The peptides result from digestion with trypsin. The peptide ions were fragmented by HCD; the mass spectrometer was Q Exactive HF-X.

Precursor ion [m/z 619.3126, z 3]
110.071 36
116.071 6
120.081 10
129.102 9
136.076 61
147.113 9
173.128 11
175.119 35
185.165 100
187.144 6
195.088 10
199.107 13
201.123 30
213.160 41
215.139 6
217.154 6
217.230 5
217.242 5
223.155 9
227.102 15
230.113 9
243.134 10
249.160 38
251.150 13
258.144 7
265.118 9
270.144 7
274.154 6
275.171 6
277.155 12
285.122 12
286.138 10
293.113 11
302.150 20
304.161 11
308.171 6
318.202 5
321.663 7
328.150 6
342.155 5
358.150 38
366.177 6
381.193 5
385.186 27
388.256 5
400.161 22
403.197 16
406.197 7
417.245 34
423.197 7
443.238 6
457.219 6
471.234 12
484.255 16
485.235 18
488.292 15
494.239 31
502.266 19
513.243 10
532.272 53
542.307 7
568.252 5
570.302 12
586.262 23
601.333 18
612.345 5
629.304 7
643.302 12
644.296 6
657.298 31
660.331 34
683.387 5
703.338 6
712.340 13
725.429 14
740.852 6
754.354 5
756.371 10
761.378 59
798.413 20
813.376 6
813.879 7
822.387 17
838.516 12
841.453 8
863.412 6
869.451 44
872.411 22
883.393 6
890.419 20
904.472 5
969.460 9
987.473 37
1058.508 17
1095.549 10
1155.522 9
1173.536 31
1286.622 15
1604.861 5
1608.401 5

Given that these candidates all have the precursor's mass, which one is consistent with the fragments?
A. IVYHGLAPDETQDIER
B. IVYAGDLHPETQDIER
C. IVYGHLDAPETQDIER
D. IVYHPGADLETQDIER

C = IVYGHLDAPETQDIER. Matched fragment ions of the b and y series: 16 for A, 15 for B, 22 for C and 13 for D.

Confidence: very high
Peak labels:
* 110.071 = imm H
* 136.076 = imm Y
* 175.119 = y1
* 185.165 = a2
* 195.088 = internal GH
* 199.107 = internal PE-CO
* 213.160 = b2
* 215.139 = internal IE-CO
* 223.155 = internal HL-CO
* 227.102 = internal PE
* 230.113 = internal TQ
* 243.134 = internal IE
* 251.150 = internal HL
* 304.161 = y2
* 308.171 = internal GHL
* 321.663 = y5-H2O²⁺
* 328.150 = internal PET
* 358.150 = internal YGH
* 366.177 = internal HLD
* 381.193 = y6²⁺
* 417.245 = y3
* 423.197 = internal GHLD
* 457.219 = internal VYGH
* 471.234 = internal YGHL
* 485.235 = y8-H2O²⁺
* 494.239 = y8²⁺
* 532.272 = y4
* 542.307 = a5
* 570.302 = b5
* 643.302 = y5-NH3
* 660.331 = y5
* 683.387 = b6
* 703.338 = y12-H2O²⁺
* 712.340 = y12²⁺
* 740.852 = y13²⁺
* 761.378 = y6
* 798.413 = b7
* 813.376 = y14-H2O²⁺
* 813.879 = y14-NH3²⁺
* 822.387 = y14²⁺
* 841.453 = a8
* 863.412 = y15-NH3²⁺
* 869.451 = b8
* 872.411 = y7-H2O
* 890.419 = y7
* 969.460 = y8-H2O
* 987.473 = y8
* 1058.508 = y9
* 1095.549 = b10
* 1155.522 = y10-H2O
* 1173.536 = y10
* 1286.622 = y11